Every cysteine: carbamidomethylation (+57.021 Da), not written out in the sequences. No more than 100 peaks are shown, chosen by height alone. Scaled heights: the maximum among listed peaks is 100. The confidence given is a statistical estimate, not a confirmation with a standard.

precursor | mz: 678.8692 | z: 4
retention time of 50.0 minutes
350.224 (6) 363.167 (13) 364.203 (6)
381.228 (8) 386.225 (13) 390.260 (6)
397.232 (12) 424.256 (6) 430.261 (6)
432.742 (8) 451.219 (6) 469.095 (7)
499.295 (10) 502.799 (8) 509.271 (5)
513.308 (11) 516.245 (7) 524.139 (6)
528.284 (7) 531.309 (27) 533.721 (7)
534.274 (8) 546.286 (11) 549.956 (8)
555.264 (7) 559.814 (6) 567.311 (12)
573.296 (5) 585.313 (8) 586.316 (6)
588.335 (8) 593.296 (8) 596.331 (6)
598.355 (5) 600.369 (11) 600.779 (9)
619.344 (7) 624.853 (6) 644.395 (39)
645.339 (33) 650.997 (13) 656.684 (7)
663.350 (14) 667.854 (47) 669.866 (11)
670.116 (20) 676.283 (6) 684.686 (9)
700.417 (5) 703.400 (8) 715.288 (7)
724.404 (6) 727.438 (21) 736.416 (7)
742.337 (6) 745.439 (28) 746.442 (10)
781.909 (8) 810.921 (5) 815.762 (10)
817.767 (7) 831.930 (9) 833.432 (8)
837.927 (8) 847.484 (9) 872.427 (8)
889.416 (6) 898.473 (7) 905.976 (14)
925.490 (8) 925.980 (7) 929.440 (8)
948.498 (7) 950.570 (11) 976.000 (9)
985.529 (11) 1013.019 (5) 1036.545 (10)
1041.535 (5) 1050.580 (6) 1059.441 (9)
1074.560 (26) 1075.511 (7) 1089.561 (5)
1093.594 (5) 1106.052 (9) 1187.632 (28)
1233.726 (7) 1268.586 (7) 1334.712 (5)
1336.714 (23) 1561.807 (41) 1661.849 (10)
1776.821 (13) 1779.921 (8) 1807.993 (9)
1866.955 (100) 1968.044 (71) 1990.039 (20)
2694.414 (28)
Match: KTSLTLTTGFTNLFLGKDDLGNDIK (confident)
Theoretical neutral mass: 2711.4382 Da; Precursor error: +3.5 ppm; Matched intensity: 46%; Cleavages seen: 14 of 24; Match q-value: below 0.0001; Protein: Outer membrane protein beta-barrel domain-containing protein (SAMN05444388_102608, A0A1M6WKS6); Residues: 66-90; Species: Flavobacterium johnsoniae; Order not fixed by the main ion series: K1-L4, G9-F10, D18-L20, G21-K25
Annotated peaks: 363.167 [internal FTN], 430.261 [b4], 509.271 [y9^2+], 513.308 [b5-H2O], 528.284 [y5-H2O], 531.309 [b5], 546.286 [y5], 567.311 [b11-H2O^2+], 585.313 [y11-H2O^2+], 644.395 [b6], 656.684 [y18^3+], 667.854 [y12^2+], 724.404 [y13^2+], 727.438 [b7-H2O], 745.439 [b7], 746.442 [b7 isotope], 831.930 [y15^2+], 889.416 [y8], 976.000 [y18-NH3^2+], 1050.580 [b10], 1074.560 [y10], 1187.632 [y11], 1334.712 [y12], 1561.807 [y14], 1866.955 [y17], 1968.044 [y18]

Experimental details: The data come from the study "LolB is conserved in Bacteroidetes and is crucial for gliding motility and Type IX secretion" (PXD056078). The sample derives from Flavobacterium johnsoniae. Enzymatic digestion was performed using trypsin. Instrument | timsTOF Pro.